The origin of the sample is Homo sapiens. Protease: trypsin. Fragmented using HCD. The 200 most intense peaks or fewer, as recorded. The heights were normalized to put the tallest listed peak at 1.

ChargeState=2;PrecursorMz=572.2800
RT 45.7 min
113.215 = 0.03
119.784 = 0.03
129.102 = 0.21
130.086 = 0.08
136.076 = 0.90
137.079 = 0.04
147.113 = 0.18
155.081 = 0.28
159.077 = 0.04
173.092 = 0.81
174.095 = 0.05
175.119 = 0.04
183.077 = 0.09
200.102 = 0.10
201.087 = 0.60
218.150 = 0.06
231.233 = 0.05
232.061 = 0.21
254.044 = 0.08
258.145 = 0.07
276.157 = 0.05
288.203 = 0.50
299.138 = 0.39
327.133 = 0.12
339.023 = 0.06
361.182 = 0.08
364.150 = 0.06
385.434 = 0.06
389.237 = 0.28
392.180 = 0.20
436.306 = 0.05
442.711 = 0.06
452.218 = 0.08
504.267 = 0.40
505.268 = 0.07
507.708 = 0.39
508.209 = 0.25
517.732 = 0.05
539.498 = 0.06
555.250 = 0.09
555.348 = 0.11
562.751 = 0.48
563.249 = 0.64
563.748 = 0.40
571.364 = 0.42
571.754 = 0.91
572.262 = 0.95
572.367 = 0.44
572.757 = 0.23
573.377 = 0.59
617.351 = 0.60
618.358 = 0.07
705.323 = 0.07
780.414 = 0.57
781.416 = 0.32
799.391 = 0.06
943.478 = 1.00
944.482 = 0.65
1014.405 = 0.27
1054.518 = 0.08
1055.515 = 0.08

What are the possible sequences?
AQ[Deamidated]YYLDLEK - very strong, 99%

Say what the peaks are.
147.113: y1, 276.157: y2, 389.237: y3, 504.267: y4, 617.351: y5, 780.414: y6, 943.478: y7, 201.087: b2, 364.150: b3, 129.102: y1-H2O, 130.086: y1-NH3, 258.145: y2-H2O, 1054.518: y8-H2O, 183.077: b2-H2O, 173.092: a2, 299.138: int. YY-CO, 327.133: int. YY, 392.180: int. YLD, 505.268: int. YLDL, 136.076: imm. Y, 137.079: imm. Y 13C, 174.095: a2 13C, 618.358: y5 13C, 781.416: y6 13C, 944.482: y7 13C, 1055.515: y8-H2O 13C

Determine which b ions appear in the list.
b2 and b3.